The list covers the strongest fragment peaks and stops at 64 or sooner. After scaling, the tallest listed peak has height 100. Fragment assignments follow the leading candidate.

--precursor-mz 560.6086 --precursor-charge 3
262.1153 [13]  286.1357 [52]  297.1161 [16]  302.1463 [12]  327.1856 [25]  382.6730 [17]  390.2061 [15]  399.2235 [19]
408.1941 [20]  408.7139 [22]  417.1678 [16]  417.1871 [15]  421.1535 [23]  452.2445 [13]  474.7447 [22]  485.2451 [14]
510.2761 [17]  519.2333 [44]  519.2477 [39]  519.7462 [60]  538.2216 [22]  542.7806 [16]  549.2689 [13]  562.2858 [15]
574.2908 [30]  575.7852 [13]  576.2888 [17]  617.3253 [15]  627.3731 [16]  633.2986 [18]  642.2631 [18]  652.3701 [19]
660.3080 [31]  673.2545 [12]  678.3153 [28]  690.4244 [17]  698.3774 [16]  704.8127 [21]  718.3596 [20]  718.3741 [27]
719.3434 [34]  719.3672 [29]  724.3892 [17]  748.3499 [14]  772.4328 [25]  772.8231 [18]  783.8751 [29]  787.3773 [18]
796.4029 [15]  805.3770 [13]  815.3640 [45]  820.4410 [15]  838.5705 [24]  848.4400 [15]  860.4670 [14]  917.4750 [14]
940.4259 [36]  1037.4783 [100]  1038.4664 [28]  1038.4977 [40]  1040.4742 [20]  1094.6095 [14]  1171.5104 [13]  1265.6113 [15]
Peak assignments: y5 at 617.3253 | y6 +T at 718.3741 | y8^2+ +GK at 452.2445 | y10^2+ +SC[+57.0215] at 575.7852 | y11^2+ +D at 633.2986 | y14^2+ +PGF at 783.8751 | y10^2+ 13C at 576.2888
Proposed peptides:
  LPGFDSC[+57.0215]GKTEIAER (high)
Mods: carbamidomethylation on C7 | Monoisotopic mass: 1678.7985 Da | Precursor mass error: +3.3 ppm | Matched intensity: 9% | Backbone bonds with an ion: 6 of 14 | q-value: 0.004 | Organism: Homo sapiens | Neutral mass: 1678.804 Da | Residues whose order the peaks leave open: P2-F4, S6-C7, G8-K9, E11-R15

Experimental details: The sample is from Homo sapiens. Sample details: material: esophagogastric junction tissue. Proteins were cut into peptides with trypsin. Analysis was carried out on autoflex.